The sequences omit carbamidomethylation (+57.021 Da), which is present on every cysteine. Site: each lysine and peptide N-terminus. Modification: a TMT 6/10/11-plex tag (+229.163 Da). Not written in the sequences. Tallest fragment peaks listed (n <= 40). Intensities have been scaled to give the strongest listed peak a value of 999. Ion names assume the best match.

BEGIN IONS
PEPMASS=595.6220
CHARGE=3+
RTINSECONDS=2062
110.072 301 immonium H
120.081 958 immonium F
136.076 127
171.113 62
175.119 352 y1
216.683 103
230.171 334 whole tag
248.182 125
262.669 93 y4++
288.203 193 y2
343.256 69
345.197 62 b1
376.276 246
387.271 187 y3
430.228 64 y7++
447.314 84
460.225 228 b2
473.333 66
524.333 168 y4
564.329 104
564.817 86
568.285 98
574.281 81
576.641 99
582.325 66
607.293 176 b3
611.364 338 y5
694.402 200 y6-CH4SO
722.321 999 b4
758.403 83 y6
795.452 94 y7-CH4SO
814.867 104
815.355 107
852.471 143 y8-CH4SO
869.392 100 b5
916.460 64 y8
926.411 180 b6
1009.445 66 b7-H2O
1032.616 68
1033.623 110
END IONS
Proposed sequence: DDFDFGTM[Oxidation]SHVIR (near certain)
Molecular formula: C75[13C]4H118N19[15N]O25S; Precursor error: +2.2 ppm; Cleavages seen: 12 of 12; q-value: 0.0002; Protein match: proton-translocating NAD(P)(+) transhydrogenase (Nnt, A0A8I6A0P0); Location: 467-479

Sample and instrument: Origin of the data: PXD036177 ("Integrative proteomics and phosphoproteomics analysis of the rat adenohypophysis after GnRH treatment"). The sample is from Rattus norvegicus. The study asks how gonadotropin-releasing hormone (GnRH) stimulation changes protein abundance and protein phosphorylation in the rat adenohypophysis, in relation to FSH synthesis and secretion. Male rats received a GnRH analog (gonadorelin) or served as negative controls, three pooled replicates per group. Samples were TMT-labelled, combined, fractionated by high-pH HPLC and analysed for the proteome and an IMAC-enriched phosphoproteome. Recorded for this sample: material: adenohypophysis; multiplexed conditions: negative control and GnRH (gonadorelin) treated. Digestion enzyme: trypsin. Instrument = Q Exactive HF; fragmentation = HCD.